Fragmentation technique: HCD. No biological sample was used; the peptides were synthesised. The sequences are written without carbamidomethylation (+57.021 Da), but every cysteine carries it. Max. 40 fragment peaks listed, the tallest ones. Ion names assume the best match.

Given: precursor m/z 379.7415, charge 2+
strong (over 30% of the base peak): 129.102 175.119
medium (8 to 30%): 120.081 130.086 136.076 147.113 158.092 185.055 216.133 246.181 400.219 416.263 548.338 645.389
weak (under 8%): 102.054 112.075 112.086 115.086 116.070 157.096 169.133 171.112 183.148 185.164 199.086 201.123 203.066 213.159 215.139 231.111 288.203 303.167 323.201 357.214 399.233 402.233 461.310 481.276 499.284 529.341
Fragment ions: 147.11 is y1 +K, 246.18 is y2 +V, 461.31 is y4 +SK, 548.34 is y5 +S, 645.39 is y6 +P, 323.20 is y6++, 129.10 is y1-H2O, 130.09 is y1-NH3, 183.15 is a2, 303.17 is int(SSK), 400.22 is int(PSSK), 402.23 is int(SSKV), 499.28 is int(PSSKV)
Sequences that fit:
1. IPSSKVK: confident
Mods: none | Monoisotopic mass: 757.4698 Da | Precursor error: -1.8 ppm | Explained intensity: 53% | Order not fixed by the main ion series: S4-K5